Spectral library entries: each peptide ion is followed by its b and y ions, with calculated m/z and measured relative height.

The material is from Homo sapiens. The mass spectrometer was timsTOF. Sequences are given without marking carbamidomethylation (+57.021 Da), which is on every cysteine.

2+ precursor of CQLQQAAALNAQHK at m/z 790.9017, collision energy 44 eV
289.10=94 (b2),
402.18=46 (b3),
412.23=51 (y3),
483.27=44 (y4),
530.24=62 (b4),
597.31=52 (y5),
710.39=63 (y6),
781.43=49 (y7),
800.37=36 (b7),
852.47=45 (y8),
923.51=100 (y9),
1051.56=80 (y10),
1179.62=27 (y11)

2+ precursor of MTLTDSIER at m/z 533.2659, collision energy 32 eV
346.18=38 (b3),
447.23=55 (b4),
504.28=61 (y4),
619.30=54 (y5),
720.35=67 (y6),
762.37=39 (b7),
833.44=50 (y7),
934.48=100 (y8)

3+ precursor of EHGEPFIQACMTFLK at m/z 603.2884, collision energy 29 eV
324.13=42 (b3),
407.27=13 (y3),
435.71=35 (y7++),
453.17=56 (b4),
508.31=44 (y4),
550.23=17 (b5),
556.29=95 (y9++),
639.35=100 (y5),
697.29=62 (b6),
774.83=40 (b13++),
799.38=83 (y6),
810.38=49 (b7),
870.42=76 (y7),
938.44=31 (b8),
998.48=31 (y8),
1111.56=52 (y9)

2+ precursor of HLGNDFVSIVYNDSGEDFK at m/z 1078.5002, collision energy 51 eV
537.24=63 (b5),
682.30=100 (y6),
684.31=22 (b6),
783.38=47 (b7),
797.33=42 (y7),
911.37=24 (y8),
1074.44=7 (y9),
1286.59=44 (y11),
1373.62=52 (y12)

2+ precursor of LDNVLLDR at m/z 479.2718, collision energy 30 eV
290.15=75 (y2),
343.16=58 (b3),
403.23=24 (y3),
442.23=50 (b4),
516.31=100 (y4),
555.31=48 (b5),
615.38=50 (y5),
729.43=64 (y6),
783.42=45 (b7),
844.45=9 (y7)

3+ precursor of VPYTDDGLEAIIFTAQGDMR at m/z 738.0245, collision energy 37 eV
197.13=20 (b2),
306.16=27 (y2),
461.24=26 (b4),
463.21=36 (y8++),
478.21=39 (y4),
576.27=13 (b5),
606.27=27 (y5),
676.34=19 (y12++),
677.30=100 (y6),
748.31=29 (b7),
778.35=43 (y7),
861.40=29 (b8),
925.42=37 (y8),
990.44=3 (b9),
1038.50=11 (y9),
1061.48=69 (b10),
1151.59=33 (y10),
1174.56=20 (b11),
1287.65=7 (b12)

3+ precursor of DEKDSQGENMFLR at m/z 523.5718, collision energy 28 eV
288.20=41 (y2),
373.17=50 (b3),
435.27=66 (y3),
488.20=58 (b4),
497.74=9 (y8++),
566.31=24 (y4),
575.23=39 (b5),
662.82=86 (y11++),
680.35=100 (y5),
703.29=53 (b6),
760.31=63 (b7),
809.40=36 (y6),
866.42=48 (y7),
889.35=51 (b8),
1003.40=16 (b9)

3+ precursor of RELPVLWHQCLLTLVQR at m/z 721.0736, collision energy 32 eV
399.24=41 (b3),
402.25=27 (y3),
516.29=70 (b8++),
580.32=100 (b9++),
595.36=42 (b5),
616.38=69 (y5),
634.35=78 (y10++),
660.34=42 (b10++),
708.44=8 (b6),
716.88=61 (b11++),
727.39=65 (y11++),
729.46=59 (y6),
783.93=59 (y12++),
842.55=27 (y7),
894.52=39 (b7),
1130.64=19 (y9)

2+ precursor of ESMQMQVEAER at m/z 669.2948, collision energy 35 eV
375.20=52 (y3),
504.24=100 (y4),
603.31=89 (y5),
607.22=45 (b5),
731.37=43 (y6),
735.28=30 (b6),
834.35=71 (b7),
862.41=73 (y7),
990.47=37 (y8),
1121.51=27 (y9)